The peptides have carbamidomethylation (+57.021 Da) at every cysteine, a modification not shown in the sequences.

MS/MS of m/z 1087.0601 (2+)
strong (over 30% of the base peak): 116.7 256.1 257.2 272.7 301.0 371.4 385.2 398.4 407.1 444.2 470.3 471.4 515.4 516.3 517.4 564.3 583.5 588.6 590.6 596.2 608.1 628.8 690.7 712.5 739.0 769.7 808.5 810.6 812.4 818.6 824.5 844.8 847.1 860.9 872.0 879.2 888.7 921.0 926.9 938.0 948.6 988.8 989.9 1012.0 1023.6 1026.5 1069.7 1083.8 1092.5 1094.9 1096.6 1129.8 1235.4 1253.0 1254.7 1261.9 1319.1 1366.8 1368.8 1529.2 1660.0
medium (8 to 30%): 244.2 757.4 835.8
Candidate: (carb)-TLWAILDGTDQM(ox)WLPVVR
ID confidence: 40%
Labelled peaks:
470.3  y4
583.5  y5
769.7  y6
444.2  b3
515.4  b4
1129.8  b10
516.3  b4 13C

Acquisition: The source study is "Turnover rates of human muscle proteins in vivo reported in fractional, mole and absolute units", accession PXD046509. The analysed material came from Homo sapiens. Sample conditions: material: vastus lateralis muscle; clinical group: healthy, physically active; treatment: daily deuterium oxide (D2O) intake; time: day 8 of D2O intake. The enzyme used for digestion was trypsin. Mass spectrometer: Q Exactive HF. Fragmentation method: HCD. Fragments were measured at unit resolution, so match them within 0.5 m/z.